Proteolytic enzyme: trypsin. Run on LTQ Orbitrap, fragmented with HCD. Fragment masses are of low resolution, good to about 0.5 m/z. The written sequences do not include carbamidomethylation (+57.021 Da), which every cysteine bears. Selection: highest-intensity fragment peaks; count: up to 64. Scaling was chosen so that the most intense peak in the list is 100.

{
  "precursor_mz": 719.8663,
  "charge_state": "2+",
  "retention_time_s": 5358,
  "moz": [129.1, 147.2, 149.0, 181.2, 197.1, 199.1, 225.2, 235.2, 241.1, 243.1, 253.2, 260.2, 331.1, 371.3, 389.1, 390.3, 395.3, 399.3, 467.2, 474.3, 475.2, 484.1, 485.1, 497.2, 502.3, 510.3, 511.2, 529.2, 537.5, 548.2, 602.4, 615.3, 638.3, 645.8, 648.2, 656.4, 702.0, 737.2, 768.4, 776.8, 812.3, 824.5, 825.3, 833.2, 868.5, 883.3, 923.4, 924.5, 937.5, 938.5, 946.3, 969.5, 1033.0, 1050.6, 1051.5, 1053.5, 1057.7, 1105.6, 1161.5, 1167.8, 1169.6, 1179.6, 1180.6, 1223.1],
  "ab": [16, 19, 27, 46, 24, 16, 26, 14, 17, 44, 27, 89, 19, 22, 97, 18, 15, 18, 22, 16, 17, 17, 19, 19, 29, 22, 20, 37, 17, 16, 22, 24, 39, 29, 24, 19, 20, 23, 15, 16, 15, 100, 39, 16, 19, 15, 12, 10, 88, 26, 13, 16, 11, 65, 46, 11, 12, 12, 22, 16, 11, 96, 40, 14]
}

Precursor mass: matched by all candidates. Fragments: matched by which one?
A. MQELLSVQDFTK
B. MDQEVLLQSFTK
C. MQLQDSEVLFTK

MQELLSVQDFTK, listed as A. Matching b and y ions: 14 for A, 2 for B and 5 for C.

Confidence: high
Peak assignments: 129.1 = y1-H2O | 147.2 = y1 | 243.1 = b2-NH3 | 260.2 = b2 | 389.1 = b3 | 390.3 = b3 isotope | 395.3 = y3 | 474.3 = a4 | 485.1 = b4-NH3 | 502.3 = b4 | 510.3 = y4 | 615.3 = b5 | 638.3 = y5 | 824.5 = y7 | 825.3 = y7 isotope | 937.5 = y8 | 938.5 = y8 isotope | 1050.6 = y9 | 1051.5 = y9 isotope | 1179.6 = y10 | 1180.6 = y10 isotope